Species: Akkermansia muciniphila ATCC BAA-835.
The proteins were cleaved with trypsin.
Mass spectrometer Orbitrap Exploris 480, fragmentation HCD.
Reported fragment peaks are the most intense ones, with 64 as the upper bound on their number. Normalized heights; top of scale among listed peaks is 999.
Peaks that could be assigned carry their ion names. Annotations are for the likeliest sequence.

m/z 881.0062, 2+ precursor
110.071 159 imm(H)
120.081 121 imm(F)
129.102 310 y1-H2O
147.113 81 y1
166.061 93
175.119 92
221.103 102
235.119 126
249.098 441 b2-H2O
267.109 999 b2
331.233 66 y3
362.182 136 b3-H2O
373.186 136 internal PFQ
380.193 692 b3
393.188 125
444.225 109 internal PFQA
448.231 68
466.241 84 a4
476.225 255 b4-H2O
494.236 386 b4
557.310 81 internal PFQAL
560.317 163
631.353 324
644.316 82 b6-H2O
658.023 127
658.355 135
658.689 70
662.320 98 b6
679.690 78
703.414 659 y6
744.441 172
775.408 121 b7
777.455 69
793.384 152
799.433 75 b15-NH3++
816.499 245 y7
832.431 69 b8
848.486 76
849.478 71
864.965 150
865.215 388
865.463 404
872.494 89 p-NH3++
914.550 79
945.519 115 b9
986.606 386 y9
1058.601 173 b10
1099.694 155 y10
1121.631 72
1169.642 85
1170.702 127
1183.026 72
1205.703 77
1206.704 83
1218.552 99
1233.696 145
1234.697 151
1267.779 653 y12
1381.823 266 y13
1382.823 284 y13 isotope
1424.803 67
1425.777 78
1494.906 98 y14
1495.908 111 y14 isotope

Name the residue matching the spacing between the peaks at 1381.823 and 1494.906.
That is a gap of 113.083, so it matches leucine or isoleucine (L/I) (residue mass 113.084).

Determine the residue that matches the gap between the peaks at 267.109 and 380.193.
Subtraction gives 113.084, which matches the residue mass of leucine or isoleucine (L/I) (113.084).

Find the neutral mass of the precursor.
1759.998 Da. Working: subtract the proton mass 1.00728 from the m/z, then multiply by 2.

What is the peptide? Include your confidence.
EHINPALGILPFQALK [99%]